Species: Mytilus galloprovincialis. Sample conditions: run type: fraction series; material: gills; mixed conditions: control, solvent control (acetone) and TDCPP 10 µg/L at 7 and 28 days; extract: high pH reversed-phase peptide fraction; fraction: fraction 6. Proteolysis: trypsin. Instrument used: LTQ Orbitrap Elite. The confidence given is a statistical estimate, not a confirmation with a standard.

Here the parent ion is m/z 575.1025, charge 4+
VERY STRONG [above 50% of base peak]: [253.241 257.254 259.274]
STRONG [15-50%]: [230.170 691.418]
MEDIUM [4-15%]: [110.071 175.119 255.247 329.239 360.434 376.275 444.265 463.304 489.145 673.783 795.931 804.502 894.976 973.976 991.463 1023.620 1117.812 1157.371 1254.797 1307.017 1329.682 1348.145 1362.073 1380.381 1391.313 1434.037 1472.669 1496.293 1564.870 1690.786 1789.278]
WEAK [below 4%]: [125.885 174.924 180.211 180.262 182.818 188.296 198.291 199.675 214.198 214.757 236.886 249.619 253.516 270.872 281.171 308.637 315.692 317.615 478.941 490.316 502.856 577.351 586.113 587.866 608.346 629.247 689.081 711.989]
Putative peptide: (+229.16)-VDK(+229.16)DK(+229.16)GYIDLSK(+229.16)
How sure: 90%
Molecular formula: C93[13C]16H181N19[15N]4O29; Theoretical neutral mass: 2296.3814 Da; Error: -0.2 ppm; Intensity explained: 17%; Bond coverage: 6 of 11; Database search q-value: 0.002; Protein match: Eukaryotic translation initiation factor 2 subunit 1 (MGAL_10B055447, A0A8B6DKW8); Organism: Mytilus galloprovincialis; Neutral mass: 2296.381 Da
Labelled peaks: {"376.275": "y1 +K(+229.16)", "463.304": "y2 +S", "691.418": "y4 +DL", "804.502": "y5 +I", "329.239": "b1 +(+229.16)-V", "444.265": "b2 +D", "230.170": "tag ion"}